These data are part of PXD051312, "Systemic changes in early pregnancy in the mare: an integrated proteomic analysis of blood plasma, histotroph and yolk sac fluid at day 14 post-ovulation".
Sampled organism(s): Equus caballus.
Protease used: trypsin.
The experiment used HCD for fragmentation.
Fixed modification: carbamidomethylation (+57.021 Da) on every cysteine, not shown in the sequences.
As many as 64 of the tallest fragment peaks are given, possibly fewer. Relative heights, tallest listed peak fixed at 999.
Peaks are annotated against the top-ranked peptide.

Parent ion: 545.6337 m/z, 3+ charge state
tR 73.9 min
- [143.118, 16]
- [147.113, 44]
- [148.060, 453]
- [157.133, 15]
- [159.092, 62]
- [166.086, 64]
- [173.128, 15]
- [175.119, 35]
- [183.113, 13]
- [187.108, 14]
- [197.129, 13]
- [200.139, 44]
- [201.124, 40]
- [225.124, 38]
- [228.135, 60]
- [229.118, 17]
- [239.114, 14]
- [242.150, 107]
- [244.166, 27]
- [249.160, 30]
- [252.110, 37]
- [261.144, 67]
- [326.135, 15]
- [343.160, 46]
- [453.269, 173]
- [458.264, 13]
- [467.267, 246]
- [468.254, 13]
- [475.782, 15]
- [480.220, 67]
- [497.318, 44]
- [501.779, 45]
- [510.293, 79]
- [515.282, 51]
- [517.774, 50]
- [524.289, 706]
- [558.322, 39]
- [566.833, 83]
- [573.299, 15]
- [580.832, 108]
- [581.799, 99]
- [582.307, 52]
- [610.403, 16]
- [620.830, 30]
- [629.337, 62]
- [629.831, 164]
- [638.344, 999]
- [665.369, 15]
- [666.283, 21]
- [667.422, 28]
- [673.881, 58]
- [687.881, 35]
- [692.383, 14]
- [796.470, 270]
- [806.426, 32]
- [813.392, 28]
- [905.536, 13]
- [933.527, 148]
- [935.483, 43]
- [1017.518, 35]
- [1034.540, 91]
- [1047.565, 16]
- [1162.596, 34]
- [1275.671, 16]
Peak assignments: {"148.060": "y1+ +E", "261.144": "y2+ +L", "242.150": "b2+ +IQ", "497.318": "b4+ +VR", "249.160": "b4++", "610.403": "b5+ +L", "667.422": "b6+ +G", "796.470": "b7+ +E", "933.527": "b8+ +H", "467.267": "b8++", "1047.565": "b9+ +N", "524.289": "b9++", "580.832": "b10++ +I", "1275.671": "b11+ +D", "638.344": "b11++", "687.881": "b12++ +V", "225.124": "b2-NH3+", "458.264": "b8-H2O++", "515.282": "b9-H2O++", "629.337": "b11-H2O++", "629.831": "b11-NH3++", "905.536": "a8+", "200.139": "internal QV-CO", "201.124": "internal ID-CO", "228.135": "internal QV", "229.118": "internal ID", "252.110": "internal HN", "343.160": "internal NID", "480.220": "internal HNID"}
Best candidate: IQVRLGEHNIDVLE
Posterior probability: 0.99
Mods: none | Matched intensity: 74% | Bond coverage: 11 of 13 | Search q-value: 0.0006 | Protein: Trypsin (P00761) | Cleavage: one end was not made by the enzyme | Order taken from the database: I1-Q2, V3-R4